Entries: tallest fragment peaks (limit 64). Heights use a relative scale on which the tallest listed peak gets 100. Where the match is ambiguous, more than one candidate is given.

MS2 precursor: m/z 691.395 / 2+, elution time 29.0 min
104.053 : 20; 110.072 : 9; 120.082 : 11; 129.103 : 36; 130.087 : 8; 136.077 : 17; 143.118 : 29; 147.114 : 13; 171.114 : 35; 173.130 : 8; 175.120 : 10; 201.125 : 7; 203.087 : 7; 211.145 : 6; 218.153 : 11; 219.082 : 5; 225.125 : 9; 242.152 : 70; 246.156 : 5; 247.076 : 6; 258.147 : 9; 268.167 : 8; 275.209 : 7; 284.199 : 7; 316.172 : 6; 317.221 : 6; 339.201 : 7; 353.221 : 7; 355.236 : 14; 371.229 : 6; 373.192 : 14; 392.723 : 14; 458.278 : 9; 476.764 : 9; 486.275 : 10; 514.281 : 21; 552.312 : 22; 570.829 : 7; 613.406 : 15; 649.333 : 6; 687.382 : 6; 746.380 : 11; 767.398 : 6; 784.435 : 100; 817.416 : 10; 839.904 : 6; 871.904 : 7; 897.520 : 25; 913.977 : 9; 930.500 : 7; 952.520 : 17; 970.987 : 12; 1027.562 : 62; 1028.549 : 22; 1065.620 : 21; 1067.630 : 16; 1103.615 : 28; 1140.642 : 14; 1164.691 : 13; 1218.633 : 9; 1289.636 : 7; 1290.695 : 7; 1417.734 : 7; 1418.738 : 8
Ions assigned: 175.120 is y1, 746.380 is y8, 817.416 is y9, 930.500 is y10, 1027.562 is y11, 514.281 is y11^2, 1140.642 is y12, 570.829 is y12^2, 242.152 is b2, 355.236 is b3, 225.125 is b2-NH3
Likeliest peptide: IQLPLAGEVTAGGR (probable, 90%)
Modifications: none; Monoisotopic mass: 1380.7725 Da; Intensity explained: 25%; Cleavages seen: 6 of 13; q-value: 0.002; Measured neutral mass: 1380.775 Da

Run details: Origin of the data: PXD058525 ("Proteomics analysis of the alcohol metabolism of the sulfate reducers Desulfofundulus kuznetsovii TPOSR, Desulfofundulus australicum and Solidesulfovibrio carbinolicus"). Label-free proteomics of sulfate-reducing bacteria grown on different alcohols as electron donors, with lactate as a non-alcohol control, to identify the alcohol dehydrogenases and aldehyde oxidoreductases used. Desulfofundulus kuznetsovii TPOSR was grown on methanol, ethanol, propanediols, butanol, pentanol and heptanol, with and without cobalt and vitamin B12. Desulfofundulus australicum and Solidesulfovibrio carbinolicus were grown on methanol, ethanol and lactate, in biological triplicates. Sample details: material: cells; genotype: wild type; treatment: electron donor: ethanol; dose: 20 mM; medium: sulfate basal medium with cobalt and vitamin B12; time: mid-exponential phase. Protease used: trypsin. The fragmentation method was HCD, and the measurements were made on Orbitrap Exploris 480.